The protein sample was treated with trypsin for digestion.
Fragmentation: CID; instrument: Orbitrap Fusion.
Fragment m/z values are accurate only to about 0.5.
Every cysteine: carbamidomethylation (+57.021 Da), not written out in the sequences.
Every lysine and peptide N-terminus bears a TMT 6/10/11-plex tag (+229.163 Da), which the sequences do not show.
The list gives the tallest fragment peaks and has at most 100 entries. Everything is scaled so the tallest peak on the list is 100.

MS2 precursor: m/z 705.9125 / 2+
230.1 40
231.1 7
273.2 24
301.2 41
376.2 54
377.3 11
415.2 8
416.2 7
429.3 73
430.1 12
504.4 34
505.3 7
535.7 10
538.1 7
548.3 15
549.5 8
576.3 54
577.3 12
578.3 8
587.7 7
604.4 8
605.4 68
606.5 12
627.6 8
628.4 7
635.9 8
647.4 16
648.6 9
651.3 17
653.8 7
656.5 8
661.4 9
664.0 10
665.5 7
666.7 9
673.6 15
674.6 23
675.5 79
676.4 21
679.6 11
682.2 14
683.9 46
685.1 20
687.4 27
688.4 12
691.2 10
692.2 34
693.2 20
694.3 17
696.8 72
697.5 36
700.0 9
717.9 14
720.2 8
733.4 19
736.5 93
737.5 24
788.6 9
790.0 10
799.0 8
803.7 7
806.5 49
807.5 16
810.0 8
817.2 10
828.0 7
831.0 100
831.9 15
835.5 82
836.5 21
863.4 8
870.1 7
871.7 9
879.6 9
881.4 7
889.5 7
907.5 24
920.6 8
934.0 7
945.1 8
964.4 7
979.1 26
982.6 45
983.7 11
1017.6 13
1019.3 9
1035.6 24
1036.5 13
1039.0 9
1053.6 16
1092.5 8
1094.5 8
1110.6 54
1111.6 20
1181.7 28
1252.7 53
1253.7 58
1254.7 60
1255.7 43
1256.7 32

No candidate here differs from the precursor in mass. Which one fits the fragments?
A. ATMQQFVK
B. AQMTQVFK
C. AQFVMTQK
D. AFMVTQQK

It is C, AQFVMTQK.

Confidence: 99%
Peaks accounted for: 273.2 a1 | 301.2 b1 | 376.2 y1 | 377.3 y1 iso1 | 429.3 b2 | 430.1 b2 iso1 | 504.4 y2 | 505.3 y2 iso1 | 548.3 a3 | 576.3 b3 | 577.3 b3 iso1 | 605.4 y3 | 606.5 y3 iso1 | 647.4 a4 | 675.5 b4 | 676.4 b4 iso1 | 696.8 parent-H2O(2+) | 736.5 y4 | 737.5 y4 iso1 | 806.5 b5 | 807.5 b5 iso1 | 835.5 y5 | 836.5 y5 iso1 | 889.5 b6-H2O | 907.5 b6 | 982.6 y6 | 983.7 y6 iso1 | 1017.6 b7-H2O | 1035.6 b7 | 1036.5 b7 iso1 | 1110.6 y7 | 1111.6 y7 iso1